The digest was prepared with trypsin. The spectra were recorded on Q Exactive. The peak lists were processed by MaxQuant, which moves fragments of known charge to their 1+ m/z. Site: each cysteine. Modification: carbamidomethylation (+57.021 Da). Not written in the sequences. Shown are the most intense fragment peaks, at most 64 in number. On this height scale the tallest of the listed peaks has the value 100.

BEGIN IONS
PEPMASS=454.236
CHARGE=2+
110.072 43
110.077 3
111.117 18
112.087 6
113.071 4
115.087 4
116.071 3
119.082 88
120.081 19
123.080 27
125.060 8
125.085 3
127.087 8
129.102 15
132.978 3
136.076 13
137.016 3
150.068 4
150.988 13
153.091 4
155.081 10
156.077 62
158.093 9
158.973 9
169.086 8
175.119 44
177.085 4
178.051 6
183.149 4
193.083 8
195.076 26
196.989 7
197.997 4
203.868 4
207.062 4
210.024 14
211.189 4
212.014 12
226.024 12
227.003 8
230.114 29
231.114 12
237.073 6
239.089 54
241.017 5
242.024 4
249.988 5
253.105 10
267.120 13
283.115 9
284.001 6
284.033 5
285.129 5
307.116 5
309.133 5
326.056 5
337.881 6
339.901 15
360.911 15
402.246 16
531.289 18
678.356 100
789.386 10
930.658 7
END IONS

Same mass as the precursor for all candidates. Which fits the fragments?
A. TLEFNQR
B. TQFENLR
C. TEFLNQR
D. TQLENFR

Selected: B, TQFENLR. Matched b and y ions per candidate: 1 for A, 5 for B, 1 for C and 3 for D.

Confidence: 90%
Marked peaks:
112.09 Imm-R-NH3
120.08 Imm-F
158.09 y1-NH3
175.12 y1
230.11 b2
402.25 y3
531.29 y4
678.36 y5
789.39 y6-NH3